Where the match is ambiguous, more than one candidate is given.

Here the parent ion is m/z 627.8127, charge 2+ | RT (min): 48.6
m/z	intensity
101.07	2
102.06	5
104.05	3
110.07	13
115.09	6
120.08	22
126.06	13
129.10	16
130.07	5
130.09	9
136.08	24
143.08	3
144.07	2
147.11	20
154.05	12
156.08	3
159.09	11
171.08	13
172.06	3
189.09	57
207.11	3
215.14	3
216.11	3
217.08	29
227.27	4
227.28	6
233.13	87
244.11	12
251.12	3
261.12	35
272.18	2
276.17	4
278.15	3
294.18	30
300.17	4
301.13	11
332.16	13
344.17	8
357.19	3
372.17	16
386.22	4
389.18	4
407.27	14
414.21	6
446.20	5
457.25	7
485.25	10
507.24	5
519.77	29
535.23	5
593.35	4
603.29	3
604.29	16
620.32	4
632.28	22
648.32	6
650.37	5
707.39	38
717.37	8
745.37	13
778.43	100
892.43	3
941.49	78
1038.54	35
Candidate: SEPYAGGWIFK
Confidence: very high, 99%
PTMs: none
Formula: C61H83N13O16
Mass error: +2.2 ppm
Intensity explained: 80%
Backbone bonds with an ion: 9 of 10
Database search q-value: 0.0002
Order taken from the database: S1-E2
Fragment annotation:
778.43: y7
233.13: PY-CO internal
941.49: y8
189.09: a2
707.39: y6
261.12: PY internal
1038.54: y9
294.18: y2
217.08: b2
519.77: y9++
136.08: Imm-Y
632.28: PYAGGW internal
120.08: Imm-F
147.11: y1
129.10: y1-H2O
372.17: AGGW internal
407.27: y3
332.16: PYA internal
244.11: GW internal
301.13: GGW internal
159.09: Imm-W
130.09: y1-NH3
414.21: GGWI internal
102.06: Imm-E
650.37: y5
446.20: PYAGG internal
300.17: WI internal
276.17: y2-H2O
389.18: PYAG internal
593.35: y4
216.11: GW-CO internal
357.19: GWI internal
272.18: WI-CO internal

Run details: Proteins were proteolysed with trypsin. Fragmentation was carried out by HCD.